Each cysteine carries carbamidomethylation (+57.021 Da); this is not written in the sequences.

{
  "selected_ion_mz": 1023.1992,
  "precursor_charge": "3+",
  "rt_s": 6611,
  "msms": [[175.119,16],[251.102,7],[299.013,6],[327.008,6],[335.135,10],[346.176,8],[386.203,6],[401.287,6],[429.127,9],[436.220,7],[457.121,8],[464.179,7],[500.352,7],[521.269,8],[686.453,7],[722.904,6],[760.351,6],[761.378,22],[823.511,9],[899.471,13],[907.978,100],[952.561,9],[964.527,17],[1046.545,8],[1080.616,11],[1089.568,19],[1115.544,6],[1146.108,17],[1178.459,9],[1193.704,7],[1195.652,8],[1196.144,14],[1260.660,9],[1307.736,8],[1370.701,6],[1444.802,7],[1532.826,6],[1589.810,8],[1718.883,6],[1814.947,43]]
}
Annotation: 175.12 -> y1, 401.29 -> y3, 500.35 -> y4, 686.45 -> y6, 823.51 -> y7, 952.56 -> y8, 1080.62 -> y9, 1193.70 -> y10, 1307.74 -> y11, 1444.80 -> y12, 722.90 -> y12^2, 1814.95 -> y16, 907.98 -> y16^2, 964.53 -> y17^2, 1089.57 -> y19^2, 1146.11 -> y20^2, 1195.65 -> y21^2, 386.20 -> b4, 899.47 -> y16-NH3^2, 760.35 -> b7-NH3, 251.10 -> internal SY, 335.14 -> internal NGY, 464.18 -> internal NGYE, 1196.14 -> y21^2 13C
Peptide candidates: {"LTNGYEVISYIPGESHNLQEHSVVLIR": 0.99}
Molecular formula: C137H215N37O43 | Error: -0.5 ppm | Protein: Small ribosomal subunit protein uS12 (rpsL, Q5LMR2) | Species: Ruegeria pomeroyi

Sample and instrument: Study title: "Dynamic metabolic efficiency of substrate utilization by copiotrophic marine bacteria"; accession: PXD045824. The study's record names Alteromonas macleodii and Ruegeria pomeroyi DSS-3. The sample: strain: DSS-3; material: cells; medium: acetate. The sample was digested using trypsin. Instrument = Orbitrap Fusion.